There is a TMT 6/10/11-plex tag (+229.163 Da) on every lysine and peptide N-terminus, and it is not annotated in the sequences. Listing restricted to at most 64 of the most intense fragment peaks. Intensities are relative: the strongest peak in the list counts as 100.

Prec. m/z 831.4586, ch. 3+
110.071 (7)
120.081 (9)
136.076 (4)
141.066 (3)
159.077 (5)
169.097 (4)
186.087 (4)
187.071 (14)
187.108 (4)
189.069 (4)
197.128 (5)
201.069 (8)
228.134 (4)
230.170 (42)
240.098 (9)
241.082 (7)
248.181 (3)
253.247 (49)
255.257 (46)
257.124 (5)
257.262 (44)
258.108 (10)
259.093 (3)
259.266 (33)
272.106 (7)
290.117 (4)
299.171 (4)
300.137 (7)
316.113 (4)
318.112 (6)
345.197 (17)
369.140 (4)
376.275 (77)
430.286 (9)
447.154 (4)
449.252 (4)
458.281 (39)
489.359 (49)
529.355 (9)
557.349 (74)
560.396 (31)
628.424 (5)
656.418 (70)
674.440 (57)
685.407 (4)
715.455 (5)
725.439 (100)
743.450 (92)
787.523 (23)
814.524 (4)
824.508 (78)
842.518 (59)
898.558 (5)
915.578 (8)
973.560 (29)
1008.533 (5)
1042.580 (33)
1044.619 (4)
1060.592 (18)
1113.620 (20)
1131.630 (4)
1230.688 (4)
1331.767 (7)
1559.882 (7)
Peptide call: DLVVSVMSAMGEEQINALK, 99%
Share of listed intensity explained: 81% | Protein: Eukaryotic translation initiation factor 5A (KIW84_055598, A0A9D4WW44) | Protein's organism: Pisum sativum | Residues whose order the peaks leave open: G11-E12
Peak identities:
m/z 376.28: y1
m/z 489.36: y2
m/z 560.40: y3
m/z 674.44: y4
m/z 787.52: y5
m/z 915.58: y6
m/z 1044.62: y7
m/z 1230.69: y9
m/z 345.20: b1
m/z 458.28: b2
m/z 557.35: b3
m/z 656.42: b4
m/z 743.45: b5
m/z 842.52: b6
m/z 973.56: b7
m/z 1060.59: b8
m/z 1131.63: b9
m/z 898.56: y6-NH3
m/z 725.44: b5-H2O
m/z 824.51: b6-H2O
m/z 1042.58: b8-H2O
m/z 1113.62: b9-H2O
m/z 430.29: a2
m/z 529.36: a3
m/z 628.42: a4
m/z 715.46: a5
m/z 814.52: a6
m/z 141.07: SA-H2O internal
m/z 159.08: SA internal
m/z 169.10: VS-H2O internal
m/z 186.09: NA internal
m/z 187.07: GE internal
m/z 187.11: VS internal
m/z 189.07: MG internal
m/z 228.13: IN internal
m/z 240.10: EQ-H2O internal
m/z 241.08: EE-H2O internal
m/z 258.11: EQ internal
m/z 259.09: EE internal
m/z 272.11: MSA-H2O internal
m/z 290.12: MSA internal
m/z 299.17: INA internal
m/z 316.11: GEE internal
m/z 318.11: MGE internal
m/z 447.15: MGEE internal
m/z 230.17: whole tag

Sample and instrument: Origin (species): Lathyrus oleraceus subsp. oleraceus. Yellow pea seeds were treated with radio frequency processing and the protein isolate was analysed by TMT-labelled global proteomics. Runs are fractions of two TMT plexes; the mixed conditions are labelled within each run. Experimental condition: material: seed protein isolate. Digestion: trypsin. Data acquired on Q Exactive.